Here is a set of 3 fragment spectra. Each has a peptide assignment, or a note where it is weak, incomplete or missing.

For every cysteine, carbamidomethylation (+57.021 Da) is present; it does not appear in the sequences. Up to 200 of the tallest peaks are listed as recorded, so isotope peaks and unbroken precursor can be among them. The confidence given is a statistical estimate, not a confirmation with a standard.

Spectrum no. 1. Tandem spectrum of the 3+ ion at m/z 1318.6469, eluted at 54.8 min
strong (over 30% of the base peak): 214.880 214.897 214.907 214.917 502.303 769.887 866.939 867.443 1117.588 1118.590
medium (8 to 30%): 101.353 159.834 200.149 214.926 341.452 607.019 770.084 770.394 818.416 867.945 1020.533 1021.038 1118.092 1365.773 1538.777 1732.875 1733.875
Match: SMTNEAAAASAAAAAATEEPPPPLPPPPEPISTEPVETSR selected as M+1
How sure: 60%
Peak labels:
866.939,y16^2+
1117.588,y21^2+
867.443,y16^2+ 13C
502.303,int(PPPPL)
769.887,y14^2+
1118.590,y21^2+ 13C2
1118.092,y21^2+ 13C
1732.875,y16
818.416,y15^2+
1733.875,y16 13C
867.945,y16^2+ 13C2
1020.533,y19^2+
1021.038,y19^2+ 13C
770.394,y14^2+ 13C
1538.777,y14

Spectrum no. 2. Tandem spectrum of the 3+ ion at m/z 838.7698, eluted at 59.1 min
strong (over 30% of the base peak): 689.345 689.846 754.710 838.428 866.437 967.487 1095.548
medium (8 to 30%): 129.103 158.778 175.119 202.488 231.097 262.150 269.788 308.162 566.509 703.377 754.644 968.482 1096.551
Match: TEAQKGAYIELTLQTYQEALSR selected as M+1
How sure: 90%
Peak labels:
866.437,y7
967.487,y8
1095.548,y9
175.119,y1
703.377,y6
968.482,y8 13C
262.150,y2
1096.551,y9 13C
308.162,b6^2+
231.097,b2

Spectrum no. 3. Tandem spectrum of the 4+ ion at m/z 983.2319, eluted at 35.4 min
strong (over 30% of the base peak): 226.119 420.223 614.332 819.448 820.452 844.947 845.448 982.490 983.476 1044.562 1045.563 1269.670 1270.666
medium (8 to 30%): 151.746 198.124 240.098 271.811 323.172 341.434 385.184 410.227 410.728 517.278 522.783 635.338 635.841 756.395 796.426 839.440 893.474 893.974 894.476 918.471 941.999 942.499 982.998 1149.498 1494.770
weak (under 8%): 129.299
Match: M(ox)TPSGFQQQQQQQQQQQPPPPPQPQPQPPQPQPR selected as M+2
How sure: 85%
Peak labels:
1044.562,y9
1045.563,y9 13C
226.119,int(QP)
819.448,y7
1269.670,y11
614.332,int(PPPPPQ)
820.452,y7 13C
420.223,int(QPPP)
845.448,y15^2+ 13C
1270.666,y11 13C
844.947,y15^2+
522.783,y9^2+
410.728,y7^2+ 13C
410.227,y7^2+
942.499,y17^2+ 13C
894.476,y16^2+ 13C2
893.974,y16^2+ 13C
517.278,int(PPPPQ)
893.474,y16^2+
941.999,y17^2+
198.124,int(QP-28)
796.426,y14^2+
635.841,y11^2+ 13C
1494.770,y13
1149.498,b10
385.184,int(QQQ)
635.338,y11^2+
323.172,int(QPP)

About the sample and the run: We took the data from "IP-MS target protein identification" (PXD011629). Sample details: material: SDS-PAGE gel band of immunoprecipitate; treatment: immunoprecipitation with monoclonal antibody; extract: antibody pull-down, in-gel digest. Proteolysis: trypsin. Precursors were fragmented using HCD.